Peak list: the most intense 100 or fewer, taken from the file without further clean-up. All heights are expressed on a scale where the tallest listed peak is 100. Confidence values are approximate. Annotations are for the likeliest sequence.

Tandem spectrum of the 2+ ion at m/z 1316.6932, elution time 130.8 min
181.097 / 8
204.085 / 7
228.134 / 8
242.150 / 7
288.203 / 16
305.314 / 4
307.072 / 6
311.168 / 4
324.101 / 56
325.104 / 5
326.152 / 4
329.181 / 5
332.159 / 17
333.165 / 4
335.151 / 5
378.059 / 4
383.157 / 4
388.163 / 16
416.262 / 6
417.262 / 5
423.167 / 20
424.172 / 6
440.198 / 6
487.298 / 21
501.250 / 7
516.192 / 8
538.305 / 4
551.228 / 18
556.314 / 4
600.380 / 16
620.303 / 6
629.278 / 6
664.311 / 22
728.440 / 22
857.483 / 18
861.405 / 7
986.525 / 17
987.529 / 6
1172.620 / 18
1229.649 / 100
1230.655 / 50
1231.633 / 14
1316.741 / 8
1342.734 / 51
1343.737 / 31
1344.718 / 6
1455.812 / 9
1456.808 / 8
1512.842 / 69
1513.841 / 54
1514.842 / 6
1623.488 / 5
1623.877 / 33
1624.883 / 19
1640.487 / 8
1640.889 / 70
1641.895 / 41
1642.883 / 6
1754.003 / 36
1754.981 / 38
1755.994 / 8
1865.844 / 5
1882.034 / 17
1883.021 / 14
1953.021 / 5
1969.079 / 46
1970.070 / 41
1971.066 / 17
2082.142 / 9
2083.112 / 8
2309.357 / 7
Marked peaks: 288.203 y2, 416.262 y3, 487.298 y4, 600.380 y5, 728.440 y6, 857.483 y7, 986.525 y8, 1172.620 y10, 1229.649 y11, 1342.734 y12, 1455.812 y13, 1512.842 y14, 1640.889 y15, 1882.034 y17, 1969.079 y18, 2082.142 y19, 324.101 b2, 423.167 b3, 551.228 b4, 664.311 b5, 1623.877 y15-NH3, 228.134 internal VQ, 242.150 internal QL, 311.168 internal QLS-H2O, 329.181 internal QLS, 388.163 internal C[Carbamidomethyl]VQ, 501.250 internal C[Carbamidomethyl]VQL, 325.104 b2 isotope, 424.172 b3 isotope, 987.529 y8 isotope, 1230.655 y11 isotope, 1343.737 y12 isotope, 1456.808 y13 isotope, 1513.841 y14 isotope, 1514.842 y14 2nd isotope, 1624.883 y15-NH3 isotope, 1641.895 y15 isotope, 1970.070 y18 isotope, 1971.066 y18 2nd isotope
First choice: YC[Carbamidomethyl]VQLSQIQGLIGSVEEQLAQLR, confident
PTMs: carbamidomethylation on C2
Chemical formula: C114H190N32O37S
Error: +1.1 ppm
Bond coverage: 18 of 22
Source protein: Keratin, type I cytoskeletal 17 (KRT17, Q04695)
Position in protein: 335-357
Species: Homo sapiens
Observed mass: 2631.372 Da
Stretches of unproven order: Y1-C2, Q7-I8, S14-V15, L22-R23

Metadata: The sample analysed here came from Homo sapiens. The peptides come from proteins digested with trypsin. Measured on Q Exactive (HCD).